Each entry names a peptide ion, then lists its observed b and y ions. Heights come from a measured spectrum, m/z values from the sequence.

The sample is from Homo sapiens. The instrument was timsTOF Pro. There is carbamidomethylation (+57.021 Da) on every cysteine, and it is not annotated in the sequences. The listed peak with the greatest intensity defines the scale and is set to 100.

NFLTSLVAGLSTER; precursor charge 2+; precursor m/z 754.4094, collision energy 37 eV
262.119: 34 b2
375.203: 100 b3
405.209: 51 y3
476.250: 29 b4
492.241: 32 y4
563.282: 35 b5
605.325: 6 y5
662.347: 57 y6
676.366: 14 b6
733.384: 78 y7
775.435: 20 b7
832.452: 57 y8
846.472: 22 b8
945.536: 20 y9
1032.568: 17 y10
1133.616: 27 y11
1246.700: 22 y12

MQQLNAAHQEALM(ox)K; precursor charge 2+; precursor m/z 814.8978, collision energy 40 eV
260.106: 100 b2
294.148: 92 y2
388.165: 49 b3
478.269: 26 y4
501.249: 11 b4
686.329: 52 b6
735.371: 60 y6
943.467: 48 y8
1014.504: 76 y9
1022.484: 26 b9
1128.547: 54 y10
1222.563: 13 b11
1482.683: 83 b13

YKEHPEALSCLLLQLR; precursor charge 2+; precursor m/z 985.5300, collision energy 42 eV
416.262: 33 y3
421.208: 31 b3
529.346: 23 y4
558.267: 100 b4
642.430: 26 y5
655.320: 8 b5
784.362: 9 b6
855.400: 25 b7
915.544: 11 y7
968.484: 10 b8
1002.576: 26 y8
1115.661: 7 y9
1186.698: 8 y10
1315.740: 23 y11
1412.793: 9 y12
1441.714: 11 b12

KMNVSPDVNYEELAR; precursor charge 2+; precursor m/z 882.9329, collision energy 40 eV
359.240: 53 y3
473.254: 100 b4
488.283: 70 y4
560.286: 85 b5
617.325: 72 y5
772.366: 34 b7
894.432: 49 y7
985.477: 23 b9
993.500: 9 y8
1205.580: 41 y10
1292.612: 25 y11
1505.723: 40 y13

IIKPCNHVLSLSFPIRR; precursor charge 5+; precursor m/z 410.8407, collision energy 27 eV
271.182: 77 y4++
331.220: 66 y2
344.716: 100 y5++
388.232: 94 y6++
488.290: 98 y8++
541.357: 62 y4
544.832: 47 y9++
594.367: 96 y10++
719.917: 24 y12++
775.457: 48 y6
888.541: 55 y7
975.573: 43 y8
1088.657: 51 y9

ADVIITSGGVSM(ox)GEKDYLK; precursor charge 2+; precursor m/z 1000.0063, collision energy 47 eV
260.197: 26 y2
286.140: 100 b3
399.224: 44 b4
423.260: 24 y3
512.308: 41 b5
538.287: 25 y4
613.356: 4 b6
666.382: 38 y5
700.388: 31 b7
757.409: 21 b8
795.425: 24 y6
814.430: 19 b9
852.446: 31 y7
913.499: 19 b10
999.482: 26 y8
1000.531: 50 b11
1086.514: 25 y9
1185.582: 4 y10
1242.604: 4 y11
1299.625: 4 y12
1386.657: 9 y13
1487.705: 22 y14
1600.789: 18 y15

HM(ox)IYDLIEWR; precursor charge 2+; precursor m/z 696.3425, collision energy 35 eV
285.102: 100 b2
361.198: 67 y2
398.186: 27 b3
490.241: 41 y3
561.249: 24 b4
603.325: 14 y4
676.276: 48 b5
716.409: 28 y5
789.360: 32 b6
831.436: 37 y6
902.444: 34 b7
994.499: 32 y7
1031.487: 12 b8
1107.583: 26 y8
1254.619: 25 y9

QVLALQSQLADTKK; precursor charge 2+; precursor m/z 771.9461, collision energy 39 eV
228.134: 94 b2
275.208: 54 y2
341.218: 53 b3
376.255: 21 y3
412.255: 83 b4
491.282: 48 y4
525.340: 91 b5
562.320: 84 y5
653.398: 21 b6
675.404: 70 y6
740.430: 10 b7
803.462: 45 y7
868.489: 36 b8
890.494: 100 y8
1018.553: 96 y9
1052.610: 22 b10
1131.637: 21 y10
1202.674: 36 y11
1315.758: 37 y12

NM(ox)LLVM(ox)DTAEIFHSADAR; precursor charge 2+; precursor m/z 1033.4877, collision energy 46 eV
246.156: 96 y2
262.086: 68 b2
375.170: 73 b3
488.254: 28 b4
519.252: 85 y5
587.322: 100 b5
656.311: 15 y6
734.358: 50 b6
803.379: 31 y7
916.464: 97 y8
1045.506: 35 y9
1116.543: 41 y10
1150.512: 64 b10
1217.591: 88 y11
1479.653: 27 y13
1691.806: 16 y15

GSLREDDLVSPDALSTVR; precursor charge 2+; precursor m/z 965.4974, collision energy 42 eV
258.145: 83 b3
375.235: 100 y3
575.351: 77 y5
646.388: 62 y6
658.315: 42 b6
773.342: 32 b7
858.468: 85 y8
945.500: 17 y9
985.495: 86 b9
1072.527: 41 b10
1272.679: 14 y12
1284.607: 18 b12
1355.644: 14 b13

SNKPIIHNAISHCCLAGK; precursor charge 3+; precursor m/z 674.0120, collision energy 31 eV
275.171: 15 y3
330.177: 40 b3
388.255: 31 y4
395.732: 56 b7++
423.191: 30 y7++
427.230: 39 b4
452.754: 56 b8++
466.707: 67 y8++
488.272: 42 b9++
540.314: 20 b5
544.814: 49 b10++
588.330: 59 b11++
653.398: 80 b6
684.319: 76 y12++
708.317: 38 y6
740.861: 56 y13++
790.457: 36 b7
797.403: 8 y14++
845.376: 47 y7
845.929: 100 y15++
908.951: 42 b16++
909.977: 41 y16++
932.408: 22 y8
1045.492: 43 y9
1088.621: 7 b10
1116.529: 42 y10